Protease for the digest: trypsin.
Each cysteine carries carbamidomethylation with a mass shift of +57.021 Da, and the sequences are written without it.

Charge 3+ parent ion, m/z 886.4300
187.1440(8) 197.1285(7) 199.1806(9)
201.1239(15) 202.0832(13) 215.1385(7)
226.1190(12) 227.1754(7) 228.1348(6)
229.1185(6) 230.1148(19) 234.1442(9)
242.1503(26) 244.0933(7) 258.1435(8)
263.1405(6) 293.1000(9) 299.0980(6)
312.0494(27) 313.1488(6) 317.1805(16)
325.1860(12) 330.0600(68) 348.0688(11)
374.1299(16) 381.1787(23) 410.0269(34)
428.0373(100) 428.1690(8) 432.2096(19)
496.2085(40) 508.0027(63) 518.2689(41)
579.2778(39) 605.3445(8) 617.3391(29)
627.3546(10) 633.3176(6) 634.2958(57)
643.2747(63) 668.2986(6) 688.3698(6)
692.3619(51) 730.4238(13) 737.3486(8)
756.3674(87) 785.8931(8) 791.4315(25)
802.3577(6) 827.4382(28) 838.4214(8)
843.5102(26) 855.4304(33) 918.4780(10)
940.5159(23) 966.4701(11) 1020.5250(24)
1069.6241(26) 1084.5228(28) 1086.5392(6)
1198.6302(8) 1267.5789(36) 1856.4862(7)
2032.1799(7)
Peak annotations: y2 = 234.1442, internal GSL = 258.1435, b3-H2O = 299.0980, y3-CH4SO = 317.1805, b4 = 374.1299, y3 = 381.1787, y4-CH4SO = 432.2096, y4 = 496.2085, y5-CH4SO = 579.2778, y5 = 643.2747, y6-CH4SO = 692.3619, y6 = 756.3674, y7-CH4SO = 791.4315, y7 = 855.4304, y8-NH3 = 966.4701, y9 = 1084.5228
Suggested sequence: DSNGVNSNVTSGSLQLTQVLFDM(ox)SK
Confidence: 90%
Alternatives: nothing close
PTMs: oxidation on M23 | Error: +1.2 ppm | Share of listed intensity explained: 35% | Cleavages seen: 8 of 24 | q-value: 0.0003 | Neutral mass: 2656.268 Da | Residues whose order the peaks leave open: D1-G4, V5-L16, T17-Q18, S24-K25